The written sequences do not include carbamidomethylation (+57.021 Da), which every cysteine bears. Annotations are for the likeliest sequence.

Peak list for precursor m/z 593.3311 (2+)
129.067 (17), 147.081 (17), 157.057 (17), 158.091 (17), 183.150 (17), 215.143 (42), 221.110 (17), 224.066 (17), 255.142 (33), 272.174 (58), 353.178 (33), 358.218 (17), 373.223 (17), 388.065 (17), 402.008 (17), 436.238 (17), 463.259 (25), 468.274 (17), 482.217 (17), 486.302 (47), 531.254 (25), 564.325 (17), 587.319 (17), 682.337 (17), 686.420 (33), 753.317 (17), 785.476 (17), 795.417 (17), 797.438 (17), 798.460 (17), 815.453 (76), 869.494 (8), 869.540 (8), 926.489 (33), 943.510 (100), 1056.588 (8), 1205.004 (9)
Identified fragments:
ion	m/z
y2 +PR	272.174
y3 +T	373.223
y4 +L	486.302
y6 +SL	686.420
y7 +E	815.453
y8 +Q	943.510
y9 +I	1056.588
y1-NH3	158.091
y2-NH3	255.142
y7-H2O	797.438
y8-NH3	926.489
y8-H2O²⁺	463.259
b3-H2O	353.178
b4-H2O	482.217
b6-H2O	682.337
b7-H2O	795.417
Ranked matches:
* EIQESLLTPR | 90%
Modifications: none
Matched intensity: 60%
Protein: Magnesium-protoporphyrin IX monomethyl ester [oxidative] cyclase, chloroplastic (CRD1, Q9M591)
Species: Arabidopsis thaliana
Observed mass: 1184.648 Da

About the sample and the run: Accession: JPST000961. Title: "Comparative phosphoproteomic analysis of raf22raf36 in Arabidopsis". Source species: Arabidopsis thaliana. Cleaved with trypsin. What were the spectra measured on? TripleTOF 5600.